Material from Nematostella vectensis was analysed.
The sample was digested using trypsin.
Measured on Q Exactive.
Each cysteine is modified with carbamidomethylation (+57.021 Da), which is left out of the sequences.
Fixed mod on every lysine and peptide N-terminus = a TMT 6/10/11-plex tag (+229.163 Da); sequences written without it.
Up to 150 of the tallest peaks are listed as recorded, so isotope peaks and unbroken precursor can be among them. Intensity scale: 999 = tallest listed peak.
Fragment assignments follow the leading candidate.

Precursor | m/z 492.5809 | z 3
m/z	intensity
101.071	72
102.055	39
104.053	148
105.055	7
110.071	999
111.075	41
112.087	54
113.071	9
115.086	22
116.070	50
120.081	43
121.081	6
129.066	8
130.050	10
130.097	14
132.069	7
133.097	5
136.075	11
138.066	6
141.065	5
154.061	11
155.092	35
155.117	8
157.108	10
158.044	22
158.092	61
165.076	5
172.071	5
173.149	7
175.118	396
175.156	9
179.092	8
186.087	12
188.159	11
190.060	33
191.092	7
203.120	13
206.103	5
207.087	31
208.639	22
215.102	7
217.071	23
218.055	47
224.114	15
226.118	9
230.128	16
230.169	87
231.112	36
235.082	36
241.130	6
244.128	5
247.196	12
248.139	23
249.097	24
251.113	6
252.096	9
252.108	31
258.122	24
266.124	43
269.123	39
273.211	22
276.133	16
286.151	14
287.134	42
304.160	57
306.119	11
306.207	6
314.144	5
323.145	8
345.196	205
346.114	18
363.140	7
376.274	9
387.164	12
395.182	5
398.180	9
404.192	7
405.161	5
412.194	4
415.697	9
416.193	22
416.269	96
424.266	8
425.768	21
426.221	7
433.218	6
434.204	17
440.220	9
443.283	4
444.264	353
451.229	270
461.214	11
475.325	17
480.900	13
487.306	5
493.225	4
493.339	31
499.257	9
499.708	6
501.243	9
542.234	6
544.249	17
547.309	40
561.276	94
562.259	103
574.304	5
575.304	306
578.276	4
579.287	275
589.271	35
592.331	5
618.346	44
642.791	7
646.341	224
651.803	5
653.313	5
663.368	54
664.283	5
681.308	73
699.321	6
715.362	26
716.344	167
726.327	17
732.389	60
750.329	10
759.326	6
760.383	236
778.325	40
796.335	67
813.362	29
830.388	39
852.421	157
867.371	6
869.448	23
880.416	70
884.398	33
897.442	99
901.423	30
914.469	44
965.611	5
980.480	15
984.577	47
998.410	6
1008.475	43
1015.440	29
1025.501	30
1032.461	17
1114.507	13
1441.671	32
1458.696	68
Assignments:
ion	m/z
y1 +R	175.118
y2 +E	304.160
y3 +F	451.229
y3 2+	226.118
y4 +Q	579.287
y5 +H	716.344
y6 +N	830.388
y6 2+	415.697
y7 +A	901.423
y8 +M	1032.461
b1 +D	345.196
b2 +V	444.264
b3 +M	575.304
b4 +A	646.341
b5 +N	760.383
b6 +H	897.442
b7 +Q	1025.501
y1-H2O	157.108
y1-NH3	158.092
y2-H2O	286.151
y2-NH3	287.134
y3-H2O	433.218
y3-NH3	434.204
y4-H2O	561.276
y4-NH3	562.259
y5-NH3	699.321
y6-NH3	813.362
y7-NH3	884.398
y8-NH3	1015.440
y9-NH3	1114.507
b6-NH3	880.416
b6-H2O 2+	440.220
b7-NH3	1008.475
b8-NH3 2+	578.276
b9-NH3 2+	642.791
a2	416.269
a3	547.309
a4	618.346
a5	732.389
a6	869.448
int AN	186.087
int NH-CO	224.114
int QF-CO	248.139
int NH	252.108
int HQ	266.124
int QF	276.133
int ANH	323.145
int VMAN	416.193
int HQFE	542.234
immonium Q	101.071
immonium E	102.055
immonium M	104.053
immonium H	110.071
immonium R-NH3	112.087
immonium F	120.081
tag ion	230.169
immonium M iso1	105.055
immonium H iso1	111.075
Top hit: DVMANHQFER, 99%
Modifications: only the fixed ones
Mass error: +1.3 ppm
Cleavages seen: 9 of 9
Protein match: Nuclear cap-binding protein subunit 1 (NEMVEDRAFT_v1g193215, A7ST09)
Taxon: Nematostella vectensis
Measured neutral mass: 1474.721 Da